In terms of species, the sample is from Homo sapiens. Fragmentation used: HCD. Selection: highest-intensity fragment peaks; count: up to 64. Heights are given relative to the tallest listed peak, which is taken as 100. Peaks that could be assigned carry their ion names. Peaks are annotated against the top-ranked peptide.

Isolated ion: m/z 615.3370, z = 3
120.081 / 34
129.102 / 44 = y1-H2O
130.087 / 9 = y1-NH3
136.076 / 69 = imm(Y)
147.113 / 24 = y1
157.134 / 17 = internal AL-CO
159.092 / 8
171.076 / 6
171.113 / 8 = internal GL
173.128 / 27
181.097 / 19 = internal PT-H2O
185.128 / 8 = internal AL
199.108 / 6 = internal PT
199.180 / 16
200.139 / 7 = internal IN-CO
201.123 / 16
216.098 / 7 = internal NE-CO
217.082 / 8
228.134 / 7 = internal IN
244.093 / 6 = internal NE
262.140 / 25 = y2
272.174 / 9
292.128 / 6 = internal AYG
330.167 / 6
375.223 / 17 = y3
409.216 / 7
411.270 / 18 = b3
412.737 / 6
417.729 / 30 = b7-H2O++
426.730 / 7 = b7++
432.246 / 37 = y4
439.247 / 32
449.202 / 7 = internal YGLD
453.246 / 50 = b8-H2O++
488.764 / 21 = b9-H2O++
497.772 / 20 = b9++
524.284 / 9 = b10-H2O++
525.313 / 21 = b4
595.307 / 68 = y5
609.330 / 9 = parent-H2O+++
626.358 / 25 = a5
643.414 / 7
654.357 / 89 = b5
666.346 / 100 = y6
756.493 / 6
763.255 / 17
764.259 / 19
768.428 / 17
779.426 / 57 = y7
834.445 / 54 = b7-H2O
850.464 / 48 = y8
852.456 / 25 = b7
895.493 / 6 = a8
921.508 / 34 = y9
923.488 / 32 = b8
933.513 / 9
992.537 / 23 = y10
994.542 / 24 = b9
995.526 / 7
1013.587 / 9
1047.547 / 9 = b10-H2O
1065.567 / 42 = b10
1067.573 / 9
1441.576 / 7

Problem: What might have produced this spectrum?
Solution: [+42.0106]-RVINEPTAAALAYGLDK
Chance of being right: 0.99

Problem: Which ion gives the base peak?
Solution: m/z 666.346 is labelled y6, which refers to the last 6 residues (AYGLDK), charge 1+.

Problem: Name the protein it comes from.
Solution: Stress-70 protein, mitochondrial (HSPA9, P38646), residues 218 to 234.